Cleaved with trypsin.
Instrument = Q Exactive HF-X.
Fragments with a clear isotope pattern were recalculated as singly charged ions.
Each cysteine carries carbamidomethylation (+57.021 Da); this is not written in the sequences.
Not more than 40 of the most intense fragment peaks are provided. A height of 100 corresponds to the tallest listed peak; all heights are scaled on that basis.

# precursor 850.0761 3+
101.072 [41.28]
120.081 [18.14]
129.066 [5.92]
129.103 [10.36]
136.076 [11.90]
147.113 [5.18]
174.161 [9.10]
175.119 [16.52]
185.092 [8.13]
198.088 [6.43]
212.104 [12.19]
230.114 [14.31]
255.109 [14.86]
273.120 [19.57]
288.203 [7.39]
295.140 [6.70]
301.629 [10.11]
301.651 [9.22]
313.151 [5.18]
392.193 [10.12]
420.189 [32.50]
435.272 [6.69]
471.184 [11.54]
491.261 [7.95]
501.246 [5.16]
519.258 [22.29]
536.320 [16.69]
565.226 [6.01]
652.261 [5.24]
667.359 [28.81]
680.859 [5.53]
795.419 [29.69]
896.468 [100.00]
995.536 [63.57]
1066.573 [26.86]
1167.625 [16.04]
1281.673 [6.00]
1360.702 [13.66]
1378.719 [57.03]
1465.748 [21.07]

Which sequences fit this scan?
GSQFVYGDTQSPNTAVTQMTFLR, probability 0.99

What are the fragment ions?
175.119 -> y1 +R, 288.203 -> y2 +L, 435.272 -> y3 +F, 536.320 -> y4 +T, 667.359 -> y5 +M, 795.419 -> y6 +Q, 896.468 -> y7 +T, 995.536 -> y8 +V, 1066.573 -> y9 +A, 1167.625 -> y10 +T, 1281.673 -> y11 +N, 1378.719 -> y12 +P, 1465.748 -> y13 +S, 273.120 -> b3 +GSQ, 420.189 -> b4 +F, 519.258 -> b5 +V, 1360.702 -> y12-18, 680.859 -> y12-18^2, 255.109 -> b3-18, 501.246 -> b5-18, 392.193 -> a4, 491.261 -> a5, 185.092 -> int SP, 212.104 -> int PN, 230.114 -> int TQ, 295.140 -> int QSP-18, 313.151 -> int QSP, 101.072 -> immonium Q, 120.081 -> immonium F, 136.076 -> immonium Y

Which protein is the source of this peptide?
Collagen alpha-1(II) chain (col5a2.L, A0A8J0TVM2), residues 1361 to 1383 (shared; other genes: 1).

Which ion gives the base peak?
The peak at m/z 896.468 belongs to y7, i.e. the last 7 residues (TQMTFLR), charge 1+.

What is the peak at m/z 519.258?
The ion observed at m/z 519.258 is b5. It represents the first 5 residues (GSQFV), charge 1+.

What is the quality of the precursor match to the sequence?
From the calculated m/z, 850.0761, an error of 0.0 ppm follows.